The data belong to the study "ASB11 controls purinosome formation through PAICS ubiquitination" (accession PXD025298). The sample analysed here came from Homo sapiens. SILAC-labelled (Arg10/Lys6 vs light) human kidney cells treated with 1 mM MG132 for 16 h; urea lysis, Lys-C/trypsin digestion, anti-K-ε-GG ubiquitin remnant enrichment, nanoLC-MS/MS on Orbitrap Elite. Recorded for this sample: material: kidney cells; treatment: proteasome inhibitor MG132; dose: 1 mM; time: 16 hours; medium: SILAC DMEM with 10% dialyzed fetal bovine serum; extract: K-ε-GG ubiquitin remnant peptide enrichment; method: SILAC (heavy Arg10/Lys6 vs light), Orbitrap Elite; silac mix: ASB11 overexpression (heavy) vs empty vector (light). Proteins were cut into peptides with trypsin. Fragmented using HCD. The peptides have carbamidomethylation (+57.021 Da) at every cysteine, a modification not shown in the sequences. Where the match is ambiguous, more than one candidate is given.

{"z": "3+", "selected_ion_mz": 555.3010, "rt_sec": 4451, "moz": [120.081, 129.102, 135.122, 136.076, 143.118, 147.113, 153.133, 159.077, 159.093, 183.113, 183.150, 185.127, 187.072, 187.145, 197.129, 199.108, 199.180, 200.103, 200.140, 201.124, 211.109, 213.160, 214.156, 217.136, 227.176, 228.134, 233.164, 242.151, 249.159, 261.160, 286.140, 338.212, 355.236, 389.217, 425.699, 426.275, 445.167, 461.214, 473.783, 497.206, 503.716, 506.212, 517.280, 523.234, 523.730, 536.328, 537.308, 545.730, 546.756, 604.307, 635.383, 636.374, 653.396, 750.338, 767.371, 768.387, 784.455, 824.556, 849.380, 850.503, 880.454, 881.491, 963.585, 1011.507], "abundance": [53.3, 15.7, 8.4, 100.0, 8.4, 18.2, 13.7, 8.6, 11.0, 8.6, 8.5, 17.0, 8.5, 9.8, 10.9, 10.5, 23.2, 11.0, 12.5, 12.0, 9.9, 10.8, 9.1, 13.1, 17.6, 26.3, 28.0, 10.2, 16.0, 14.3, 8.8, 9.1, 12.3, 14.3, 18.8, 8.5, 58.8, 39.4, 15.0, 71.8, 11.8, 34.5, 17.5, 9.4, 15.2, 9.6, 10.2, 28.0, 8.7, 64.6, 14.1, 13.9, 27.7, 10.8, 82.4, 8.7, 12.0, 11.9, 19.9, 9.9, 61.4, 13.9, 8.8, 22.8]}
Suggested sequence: QLIAQVMLYSQGFR[+10.0083]
Confidence: 0.99
Not ruled out: none
PTMs: a heavy SILAC label on R14
Monoisotopic mass: 1662.8791 Da
Mass error: +1.2 ppm
Explained intensity: 52%
Bond coverage: 10 of 13
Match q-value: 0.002
Source protein: Cytoplasmic dynein 1 heavy chain 1 (DYNC1H1, Q14204)
Observed mass: 1662.881 Da
Residues the ladder does not order: Q1-L2, Q5-V6, G12-F13
Annotation:
120.081	imm F
136.076	imm Y
185.127	y1
199.180	int LI-CO
200.103	int AQ
200.140	int QV-CO
214.156	a2
227.176	int LI
228.134	int QV
242.151	b2
338.212	b3-NH3
355.236	b3
389.217	y3
426.275	b4
517.280	y4
536.328	b5-H2O
537.308	b5-NH3
604.307	y5
635.383	b6-H2O
636.374	b6-NH3
653.396	b6
750.338	y6-NH3
767.371	y6
768.387	y6 iso1
784.455	b7
880.454	y7
1011.507	y8